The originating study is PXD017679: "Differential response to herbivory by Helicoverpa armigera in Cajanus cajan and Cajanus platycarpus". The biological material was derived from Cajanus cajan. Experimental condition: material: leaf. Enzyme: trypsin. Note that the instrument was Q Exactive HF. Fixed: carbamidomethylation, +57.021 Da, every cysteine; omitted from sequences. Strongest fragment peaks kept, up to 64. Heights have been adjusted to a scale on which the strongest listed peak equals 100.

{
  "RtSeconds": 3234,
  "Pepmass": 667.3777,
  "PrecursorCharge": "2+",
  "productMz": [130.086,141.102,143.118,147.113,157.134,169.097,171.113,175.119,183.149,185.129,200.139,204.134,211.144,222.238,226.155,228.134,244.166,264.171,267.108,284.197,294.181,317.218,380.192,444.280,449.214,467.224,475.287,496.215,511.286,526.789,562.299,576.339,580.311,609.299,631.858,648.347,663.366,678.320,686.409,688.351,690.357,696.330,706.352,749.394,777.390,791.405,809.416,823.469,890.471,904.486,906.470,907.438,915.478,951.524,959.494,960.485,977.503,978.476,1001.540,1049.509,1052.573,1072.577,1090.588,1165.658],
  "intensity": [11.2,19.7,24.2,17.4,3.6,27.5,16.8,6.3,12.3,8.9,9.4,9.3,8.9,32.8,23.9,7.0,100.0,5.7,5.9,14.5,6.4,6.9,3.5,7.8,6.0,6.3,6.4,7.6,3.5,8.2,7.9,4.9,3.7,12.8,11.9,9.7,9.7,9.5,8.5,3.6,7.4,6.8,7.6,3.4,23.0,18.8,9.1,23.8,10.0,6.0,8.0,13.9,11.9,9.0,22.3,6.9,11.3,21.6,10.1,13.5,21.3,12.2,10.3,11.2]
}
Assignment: APLTQHEISLPK (very high, 99%)
Chemical formula: C60H100N16O18
Calculated mass: 1332.7402 Da
Share of listed intensity explained: 58%
Bonds covered: 11 of 11
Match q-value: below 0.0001
Precursor neutral mass: 1332.741 Da
Order taken from the database: none
Ion assignments:
  130.086 y1-NH3
  141.102 a2
  147.113 y1
  169.097 b2
  183.149 internal PL-CO
  211.144 internal PL
  226.155 y2-H2O
  244.166 y2
  264.171 b3-H2O
  267.108 internal HE
  380.192 b7-H2O++
  444.280 y4
  467.224 internal HEIS
  496.215 internal TQHE
  511.286 b5
  526.789 y9++
  631.858 y11++
  648.347 b6
  686.409 y6
  706.352 internal PLTQHE
  749.394 a7
  777.390 b7
  823.469 y7
  890.471 b8
  951.524 y8
  959.494 b9-H2O
  960.485 b9-NH3
  977.503 b9
  1052.573 y9
  1072.577 b10-H2O
  1090.588 b10
  1165.658 y10
Looks chimeric with: GILAADESTGTIGK, 2+, precursor 666.85. Ions: b2 171.113, y2 204.134, b3 284.197, y3 317.218, y5 475.287, y6 576.339, y7 663.366, y9 907.438, y10 978.476, y11 1049.509